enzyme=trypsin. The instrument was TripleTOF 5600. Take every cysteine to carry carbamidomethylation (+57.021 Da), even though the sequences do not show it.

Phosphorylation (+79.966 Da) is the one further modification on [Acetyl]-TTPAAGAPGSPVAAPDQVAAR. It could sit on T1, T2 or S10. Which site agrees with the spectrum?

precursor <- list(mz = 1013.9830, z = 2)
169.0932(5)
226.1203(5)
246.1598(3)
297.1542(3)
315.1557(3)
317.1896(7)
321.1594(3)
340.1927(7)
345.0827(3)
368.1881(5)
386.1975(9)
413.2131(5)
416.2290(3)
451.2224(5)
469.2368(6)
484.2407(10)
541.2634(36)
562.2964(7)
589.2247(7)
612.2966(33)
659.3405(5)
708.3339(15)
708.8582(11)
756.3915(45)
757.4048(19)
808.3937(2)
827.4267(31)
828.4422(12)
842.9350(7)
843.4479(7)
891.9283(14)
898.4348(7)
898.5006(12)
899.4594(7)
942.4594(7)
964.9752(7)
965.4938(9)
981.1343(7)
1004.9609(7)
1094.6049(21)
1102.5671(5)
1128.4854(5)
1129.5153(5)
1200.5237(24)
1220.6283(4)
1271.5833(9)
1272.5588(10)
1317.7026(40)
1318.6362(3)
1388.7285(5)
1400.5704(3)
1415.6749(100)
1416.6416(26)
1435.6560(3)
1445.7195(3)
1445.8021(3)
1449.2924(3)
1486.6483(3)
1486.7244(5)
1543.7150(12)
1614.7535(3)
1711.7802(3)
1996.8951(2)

The site of modification is S10; the peptide is [Acetyl]-TTPAAGAPGS[Phospho]PVAAPDQVAAR. b6 at 541.2634, b7 at 612.2966 and y14 at 1415.6749 can be explained by S10 but not by T2. On the basis of b6 at 541.2634, b7 at 612.2966 and y14 at 1415.6749, the site that fits is S10, not T1.

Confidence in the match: near certain
Assignments:
  226.1203 int GAP
  246.1598 y2
  297.1542 int PAAG
  317.1896 y3
  484.2407 b5
  541.2634 b6
  612.2966 b7
  659.3405 y6
  708.3339 y14^2
  756.3915 y7
  827.4267 y8
  842.9350 y19-98^2
  891.9283 y19^2
  942.4594 y20^2
  1004.9609 p-18^2
  1094.6049 y11
  1102.5671 b13-98
  1200.5237 b13
  1220.6283 y13-98
  1271.5833 b14
  1317.7026 y14-98
  1318.6362 y13
  1388.7285 y15-98
  1415.6749 y14
  1486.7244 y15
  1543.7150 y16
  1614.7535 y17